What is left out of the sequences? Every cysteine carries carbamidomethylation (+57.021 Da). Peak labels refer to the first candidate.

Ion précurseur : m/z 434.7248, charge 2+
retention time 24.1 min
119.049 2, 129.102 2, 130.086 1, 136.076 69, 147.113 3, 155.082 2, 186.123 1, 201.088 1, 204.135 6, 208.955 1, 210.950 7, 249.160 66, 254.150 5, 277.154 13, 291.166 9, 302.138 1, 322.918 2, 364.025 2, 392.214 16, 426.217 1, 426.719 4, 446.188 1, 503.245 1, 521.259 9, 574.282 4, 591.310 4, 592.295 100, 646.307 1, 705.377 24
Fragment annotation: y1 at 147.11, y2 at 204.14, y3 at 291.17, y4 at 392.21, y5 at 521.26, y6 at 592.30, y7 at 705.38, b2 at 277.15, y1-H2O at 129.10, y1-NH3 at 130.09, y2-H2O at 186.12, y5-H2O at 503.25, y6-H2O at 574.28, a2 at 249.16, prec-NH3++ at 426.22, internal-AQ(+0.98) at 201.09, Imm-Y at 136.08
Candidate: YLAQ(+0.98)TSGK
Assignment confidence: 99%
Formula: C38H61N9O14
Calculated monoisotopic mass: 867.4338 Da
Bond coverage: 7 of 7
Observed mass: 867.435 Da
Order taken from the database: none

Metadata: The biological material was derived from Homo sapiens. Peptides were generated by digestion with trypsin. Frag. method: HCD.